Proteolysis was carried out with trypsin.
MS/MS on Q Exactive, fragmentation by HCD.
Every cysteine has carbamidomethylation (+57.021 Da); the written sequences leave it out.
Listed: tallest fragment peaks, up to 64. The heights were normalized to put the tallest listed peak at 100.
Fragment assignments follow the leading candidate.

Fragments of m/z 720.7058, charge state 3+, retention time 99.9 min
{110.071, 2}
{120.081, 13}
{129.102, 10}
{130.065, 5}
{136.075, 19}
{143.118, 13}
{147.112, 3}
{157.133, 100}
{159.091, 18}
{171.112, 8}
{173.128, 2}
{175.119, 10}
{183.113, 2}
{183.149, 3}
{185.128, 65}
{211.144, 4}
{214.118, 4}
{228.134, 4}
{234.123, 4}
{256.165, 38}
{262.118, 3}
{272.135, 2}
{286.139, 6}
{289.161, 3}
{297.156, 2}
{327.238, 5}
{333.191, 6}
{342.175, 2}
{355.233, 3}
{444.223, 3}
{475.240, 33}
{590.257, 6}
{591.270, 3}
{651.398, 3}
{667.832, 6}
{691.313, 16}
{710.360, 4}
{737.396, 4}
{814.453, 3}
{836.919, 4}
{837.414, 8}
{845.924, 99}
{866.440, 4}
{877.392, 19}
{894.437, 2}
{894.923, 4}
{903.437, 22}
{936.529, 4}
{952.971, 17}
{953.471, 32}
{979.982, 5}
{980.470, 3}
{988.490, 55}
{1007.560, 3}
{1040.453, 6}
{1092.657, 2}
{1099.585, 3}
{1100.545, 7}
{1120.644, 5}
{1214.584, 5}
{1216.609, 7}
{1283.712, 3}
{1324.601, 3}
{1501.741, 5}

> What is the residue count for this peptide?
The peptide has 18 residues.

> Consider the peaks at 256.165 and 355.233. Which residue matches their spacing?
The spacing of 99.068 matches valine (V), whose residue mass is 99.068.

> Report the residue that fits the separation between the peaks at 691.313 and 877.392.
The gap equals 186.079 and corresponds to tryptophan (W), which has a residue mass of 186.079.

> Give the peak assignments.
y1 +R = 175.119, y2 +N = 289.161, y3 +W = 475.240, y5 +TD = 691.313, y6 +W = 877.392, y7 +Y = 1040.453, y10 +GNL = 1324.601, y13 2+ +PIR = 845.924, y14 2+ +D = 903.437, y15 2+ +V = 952.971, y16 2+ +A = 988.490, b2 +AI = 185.128, b3 +A = 256.165, b4 +V = 355.233, b10 = 1007.560, b11 +L = 1120.644, b12 +Y = 1283.712, y2-NH3 = 272.135, y13-H2O 2+ = 836.919, y13-NH3 2+ = 837.414, y14-H2O 2+ = 894.437, y14-NH3 2+ = 894.923, y16-NH3 2+ = 979.982, a2 = 157.133, a4 = 327.238, internal-AV-CO = 143.118, internal-AV = 171.112, internal-PI-CO = 183.149, internal-PI = 211.144, internal-NL = 228.134, internal-AVD = 286.139, Y immonium = 136.075, W immonium = 159.091, y15 2+ isotope = 953.471

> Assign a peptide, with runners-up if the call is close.
AIAVDPIRGNLYWTDWNR, 99%

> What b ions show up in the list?
b2, b3, b4, b10, b11 and b12.

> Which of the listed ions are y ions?
y1, y2, y3, y5, y6, y7, y10, y13, y14, y15 and y16.